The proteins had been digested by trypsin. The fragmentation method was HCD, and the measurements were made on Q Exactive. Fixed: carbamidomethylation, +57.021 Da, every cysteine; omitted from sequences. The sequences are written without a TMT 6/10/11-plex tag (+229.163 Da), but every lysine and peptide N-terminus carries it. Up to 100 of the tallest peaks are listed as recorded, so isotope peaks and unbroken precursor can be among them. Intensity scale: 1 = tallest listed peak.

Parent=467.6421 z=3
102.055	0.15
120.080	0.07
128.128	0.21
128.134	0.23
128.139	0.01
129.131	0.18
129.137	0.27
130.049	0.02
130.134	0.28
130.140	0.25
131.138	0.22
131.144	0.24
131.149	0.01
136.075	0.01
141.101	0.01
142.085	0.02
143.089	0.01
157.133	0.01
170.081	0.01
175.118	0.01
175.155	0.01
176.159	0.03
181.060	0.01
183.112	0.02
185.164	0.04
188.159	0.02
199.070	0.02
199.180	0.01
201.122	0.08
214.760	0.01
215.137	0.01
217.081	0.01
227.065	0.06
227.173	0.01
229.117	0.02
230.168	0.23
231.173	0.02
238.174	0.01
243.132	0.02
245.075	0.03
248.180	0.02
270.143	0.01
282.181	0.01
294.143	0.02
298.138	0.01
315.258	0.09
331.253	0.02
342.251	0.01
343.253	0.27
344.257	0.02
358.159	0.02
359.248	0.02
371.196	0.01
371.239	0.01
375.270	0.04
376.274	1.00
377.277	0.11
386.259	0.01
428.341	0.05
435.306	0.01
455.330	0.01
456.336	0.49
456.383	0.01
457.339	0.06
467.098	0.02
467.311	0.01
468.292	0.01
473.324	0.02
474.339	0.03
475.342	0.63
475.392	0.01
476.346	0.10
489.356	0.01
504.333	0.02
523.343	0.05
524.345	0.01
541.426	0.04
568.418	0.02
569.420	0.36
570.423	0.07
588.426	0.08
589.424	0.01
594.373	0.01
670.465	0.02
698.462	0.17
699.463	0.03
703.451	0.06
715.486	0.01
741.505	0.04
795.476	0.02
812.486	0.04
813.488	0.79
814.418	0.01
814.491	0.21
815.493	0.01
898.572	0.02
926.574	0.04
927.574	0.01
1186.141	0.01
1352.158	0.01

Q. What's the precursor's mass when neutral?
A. Using (m/z − 1.00728) × 3, the mass is 1399.904 Da.

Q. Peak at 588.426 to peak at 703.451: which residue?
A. Measured gap 115.025 versus residue mass 115.027: a match to aspartate (D).

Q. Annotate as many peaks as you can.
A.
102.055,imm. E
128.128,tag reporter
128.134,tag reporter
128.139,tag reporter
129.131,tag reporter
129.137,tag reporter
130.134,tag reporter
130.140,tag reporter
131.138,tag reporter
131.144,tag reporter
131.149,tag reporter
199.180,int LL-CO
201.122,int DL-CO
215.137,int LE-CO
217.081,int ED-CO
227.065,int ED-H2O
227.173,int LL
229.117,int DL
230.168,whole tag
231.173,whole tag isotope
238.174,y2^2+
243.132,int LE
245.075,int ED
315.258,a1
343.253,b1
344.257,b1 isotope
358.159,int LED
359.248,y1-NH3
376.274,y1
377.277,y1 isotope
428.341,a2
456.336,b2
457.339,b2 isotope
475.342,y2
476.346,y2 isotope
541.426,a3
569.420,b3
570.423,b3 isotope
588.426,y3
589.424,y3 isotope
670.465,a4
698.462,b4
699.463,b4 isotope
703.451,y4
795.476,b5-H2O
813.488,b5
814.491,b5 isotope
815.493,b5 2nd isotope
898.572,a6
926.574,b6
927.574,b6 isotope

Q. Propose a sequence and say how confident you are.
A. LLLEDLVK
Probability correct: 99%
Also possible: nothing close

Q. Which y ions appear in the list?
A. y1, y2, y3 and y4.

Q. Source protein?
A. Acetyl-CoA carboxylase 1 (ACACA, Q13085), residues 2222 to 2229.

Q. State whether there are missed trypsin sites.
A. Missed sites: 0.